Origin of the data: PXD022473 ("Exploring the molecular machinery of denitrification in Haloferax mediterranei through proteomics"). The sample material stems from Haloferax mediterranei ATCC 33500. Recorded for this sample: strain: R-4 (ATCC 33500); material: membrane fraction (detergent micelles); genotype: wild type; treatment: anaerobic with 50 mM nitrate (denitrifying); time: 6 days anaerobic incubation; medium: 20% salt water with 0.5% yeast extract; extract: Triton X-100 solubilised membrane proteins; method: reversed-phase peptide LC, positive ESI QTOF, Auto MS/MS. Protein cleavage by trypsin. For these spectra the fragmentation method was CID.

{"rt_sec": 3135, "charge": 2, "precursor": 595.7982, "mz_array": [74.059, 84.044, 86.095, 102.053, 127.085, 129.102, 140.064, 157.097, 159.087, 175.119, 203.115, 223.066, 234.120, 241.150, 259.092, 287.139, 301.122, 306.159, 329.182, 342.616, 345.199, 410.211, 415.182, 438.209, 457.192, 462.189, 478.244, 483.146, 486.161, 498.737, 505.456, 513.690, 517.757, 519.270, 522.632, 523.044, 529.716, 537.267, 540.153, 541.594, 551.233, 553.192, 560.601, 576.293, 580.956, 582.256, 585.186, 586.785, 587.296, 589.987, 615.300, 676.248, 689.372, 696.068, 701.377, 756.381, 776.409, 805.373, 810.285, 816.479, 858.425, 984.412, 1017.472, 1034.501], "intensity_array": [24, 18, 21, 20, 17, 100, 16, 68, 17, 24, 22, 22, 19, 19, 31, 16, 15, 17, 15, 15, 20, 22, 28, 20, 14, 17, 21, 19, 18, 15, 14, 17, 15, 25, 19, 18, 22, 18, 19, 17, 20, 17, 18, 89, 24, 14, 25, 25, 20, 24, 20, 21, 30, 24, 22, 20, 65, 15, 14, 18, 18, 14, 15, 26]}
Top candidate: GVEESLGNVMR, very high
Molecular formula: C48H83N15O18S
Calculated mass: 1189.5761 Da
Matched intensity: 39%
Backbone bonds with an ion: 7 of 10
Protein: DUF7124 domain-containing protein (HFX_2355, I3R732)
Precursor neutral mass: 1189.582 Da
Fragment matches:
- 129.102: a2
- 576.293: y5
- 157.097: b2
- 776.409: y7
- 689.372: y6
- 415.182: b4
- 1034.501: y9
- 586.785: precursor-18^2
- 519.270: y4
- 175.119: y1
- 86.095: imm(L/I)
- 615.300: b6
- 84.044: imm(E-18)
- 306.159: y2
- 1017.472: y9-17
- 517.757: y9^2